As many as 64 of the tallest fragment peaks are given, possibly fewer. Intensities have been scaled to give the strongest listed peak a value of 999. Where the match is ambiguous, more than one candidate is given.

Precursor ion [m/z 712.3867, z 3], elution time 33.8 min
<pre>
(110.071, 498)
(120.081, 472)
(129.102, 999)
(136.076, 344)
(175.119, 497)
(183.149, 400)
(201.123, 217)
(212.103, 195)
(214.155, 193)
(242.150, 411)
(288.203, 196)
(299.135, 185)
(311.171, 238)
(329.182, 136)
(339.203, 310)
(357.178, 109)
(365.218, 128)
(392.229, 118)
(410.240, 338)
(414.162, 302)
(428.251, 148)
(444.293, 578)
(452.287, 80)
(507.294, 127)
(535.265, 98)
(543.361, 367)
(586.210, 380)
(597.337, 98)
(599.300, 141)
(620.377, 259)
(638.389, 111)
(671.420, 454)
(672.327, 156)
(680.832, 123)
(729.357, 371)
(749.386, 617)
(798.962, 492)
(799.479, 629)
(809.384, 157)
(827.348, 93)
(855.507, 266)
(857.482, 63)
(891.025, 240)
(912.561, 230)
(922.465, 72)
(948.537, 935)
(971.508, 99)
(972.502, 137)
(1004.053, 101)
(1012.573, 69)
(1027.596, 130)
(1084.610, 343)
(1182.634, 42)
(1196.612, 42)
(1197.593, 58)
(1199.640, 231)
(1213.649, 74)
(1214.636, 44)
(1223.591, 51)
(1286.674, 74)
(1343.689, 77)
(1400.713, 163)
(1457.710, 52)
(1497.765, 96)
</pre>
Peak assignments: 175.119 (y1 +R), 288.203 (y2 +I), 444.293 (y4 +GV), 543.361 (y5 +V), 671.420 (y6 +Q), 799.479 (y7 +Q), 912.561 (y8 +I), 1027.596 (y9 +D), 1084.610 (y10 +G), 1199.640 (y11 +N[Deamidated]), 1286.674 (y12 +S), 1343.689 (y13 +G), 1400.713 (y14 +G), 1497.765 (y15 +P), 749.386 (y15++), 1004.053 (y20++), 242.150 (b2 +QL), 329.182 (b3 +S), 428.251 (b4 +V), 638.389 (b6 +PI), 1223.591 (b13), 311.171 (b3-H2O), 410.240 (b4-H2O), 507.294 (b5-H2O), 620.377 (b6-H2O), 214.155 (a2), 201.123 (internal-LS), 212.103 (internal-PGG), 299.135 (internal-PGGS), 357.178 (internal-DIQ), 365.218 (internal-PIPG), 414.162 (internal-PGGSN[Deamidated])
Proposed sequence: QLSVPIPGGSN[Deamidated]GDIQQVGVIR (98%)
Elemental formula: C92H155N27O31
Calculated mass: 2134.1382 Da
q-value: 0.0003

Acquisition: The sample under study is from Homo sapiens. The study asks how cells balance plasma membrane budding and late endosome fusion in extracellular vesicle release, following up a CRISPRa screen that identified MARCKSL1 as a regulator of CD63 surface display. These runs are gel bands from TurboID proximity biotinylation pull-downs used to find MARCKSL1 interaction partners in human cells. Peptides were produced with trypsin as the protease. Fragmented using HCD.